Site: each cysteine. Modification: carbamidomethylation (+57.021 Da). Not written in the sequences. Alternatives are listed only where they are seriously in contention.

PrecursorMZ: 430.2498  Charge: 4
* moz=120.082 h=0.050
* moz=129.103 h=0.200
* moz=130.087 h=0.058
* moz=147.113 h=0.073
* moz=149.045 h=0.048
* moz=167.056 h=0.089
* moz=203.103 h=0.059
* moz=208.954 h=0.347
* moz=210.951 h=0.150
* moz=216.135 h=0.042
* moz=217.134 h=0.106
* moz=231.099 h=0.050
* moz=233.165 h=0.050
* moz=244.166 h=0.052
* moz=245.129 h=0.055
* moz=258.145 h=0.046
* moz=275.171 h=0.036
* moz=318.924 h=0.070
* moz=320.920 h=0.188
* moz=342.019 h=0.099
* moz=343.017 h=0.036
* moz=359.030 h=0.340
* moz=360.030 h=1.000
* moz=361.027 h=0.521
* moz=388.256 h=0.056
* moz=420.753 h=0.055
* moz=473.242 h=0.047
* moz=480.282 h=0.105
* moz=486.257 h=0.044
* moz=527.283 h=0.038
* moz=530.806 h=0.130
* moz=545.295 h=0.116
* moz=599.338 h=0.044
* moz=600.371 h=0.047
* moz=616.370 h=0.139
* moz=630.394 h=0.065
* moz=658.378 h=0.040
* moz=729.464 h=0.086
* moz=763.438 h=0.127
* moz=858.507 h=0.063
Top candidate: SKISELTTEVNKLQK
Reliability: high
Alternatives: n/a
Mods: none; Calculated monoisotopic mass: 1716.9622 Da; Backbone bonds with an ion: 10 of 14; Measured neutral mass: 1716.970 Da; Residues the ladder does not order: S1-K2, I3-E5, N11-K12
Fragment ions:
ion	m/z
y(1)-H2O	129.10
y(9)++	530.81
b(5)	545.30
y(8)++	480.28
y(6)	729.46
y(1)	147.11
y(5)	630.39
y(7)	858.51
y(1)-NH3	130.09
y(3)	388.26
y(7)-H2O++	420.75
y(2)-NH3	258.15
b(9)-H2O++	486.26
b(2)	216.14
b(6)	658.38
b(5)-H2O	527.28
y(2)	275.17

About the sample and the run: The biological source of the sample is Homo sapiens. The digesting enzyme was trypsin. The fragmentation method was HCD.